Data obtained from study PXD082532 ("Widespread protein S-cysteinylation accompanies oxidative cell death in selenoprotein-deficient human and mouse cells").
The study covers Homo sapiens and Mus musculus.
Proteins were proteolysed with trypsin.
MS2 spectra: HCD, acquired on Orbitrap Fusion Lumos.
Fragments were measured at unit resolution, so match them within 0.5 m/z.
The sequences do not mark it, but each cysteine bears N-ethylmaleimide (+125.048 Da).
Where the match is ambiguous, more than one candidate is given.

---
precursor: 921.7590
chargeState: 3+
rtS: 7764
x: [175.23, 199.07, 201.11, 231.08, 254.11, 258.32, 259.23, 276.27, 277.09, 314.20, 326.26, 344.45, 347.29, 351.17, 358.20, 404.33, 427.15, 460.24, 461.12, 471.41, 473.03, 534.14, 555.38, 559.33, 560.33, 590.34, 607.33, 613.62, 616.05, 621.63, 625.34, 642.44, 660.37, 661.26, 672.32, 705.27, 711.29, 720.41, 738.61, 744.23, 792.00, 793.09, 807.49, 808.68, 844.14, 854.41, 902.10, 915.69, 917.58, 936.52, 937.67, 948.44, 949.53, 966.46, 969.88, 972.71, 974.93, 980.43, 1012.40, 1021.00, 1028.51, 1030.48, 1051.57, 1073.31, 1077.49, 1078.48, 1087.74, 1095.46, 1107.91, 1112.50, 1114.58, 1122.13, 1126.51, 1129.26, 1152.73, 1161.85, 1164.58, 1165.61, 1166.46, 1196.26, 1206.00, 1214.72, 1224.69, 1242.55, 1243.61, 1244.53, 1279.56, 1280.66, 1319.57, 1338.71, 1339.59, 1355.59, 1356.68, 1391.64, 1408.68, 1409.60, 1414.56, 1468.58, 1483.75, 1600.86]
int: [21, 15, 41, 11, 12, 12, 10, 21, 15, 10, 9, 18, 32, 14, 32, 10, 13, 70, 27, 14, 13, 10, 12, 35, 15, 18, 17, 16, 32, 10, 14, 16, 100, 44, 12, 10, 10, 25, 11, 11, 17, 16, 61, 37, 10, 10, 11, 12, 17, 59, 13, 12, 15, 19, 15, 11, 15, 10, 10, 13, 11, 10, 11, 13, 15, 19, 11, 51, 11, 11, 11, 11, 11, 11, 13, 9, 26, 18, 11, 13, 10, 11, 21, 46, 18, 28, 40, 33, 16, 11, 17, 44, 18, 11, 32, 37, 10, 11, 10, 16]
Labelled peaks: 175.23 (y1 +R), 276.27 (y2 +T), 347.29 (y3 +A), 460.24 (y4 +L), 559.33 (y5 +V), 660.37 (y6 +T), 807.49 (y7 +F), 404.33 (y7^2), 936.52 (y8 +E), 1164.58 (y9 +C), 1279.56 (y10 +D), 1408.68 (y11 +E), 231.08 (b2 +ET), 201.11 (b4^2 +GL), 625.34 (b6 +SH), 966.46 (b8 +LC), 1095.46 (b9 +E), 1242.55 (b10 +F), 1355.59 (b11 +I), 1152.73 (b18^2), 1244.53 (b20^2 +LA), 642.44 (y6-H2O), 1391.64 (y11-NH3), 607.33 (b6-H2O), 720.41 (b7-H2O), 948.44 (b8-H2O), 1077.49 (b9-H2O), 969.88 (b15-H2O^2), 461.12 (y4 isotope), 560.33 (y5 isotope), 661.26 (y6 isotope), 808.68 (y7 isotope), 937.67 (y8 isotope), 1165.61 (y9 isotope), 1243.61 (b10 isotope), 1280.66 (y10 isotope), 1356.68 (b11 isotope)
Putative peptide: ETGLSHLCEFIEDCEFTVLATR [confident]
Mods: only the fixed ones; Share of listed intensity explained: 57%; Bonds covered: 17 of 21; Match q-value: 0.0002; Measured neutral mass: 2762.255 Da; Order not shown by the fragments: E1-T2, G3-L4, S5-H6, L7-C8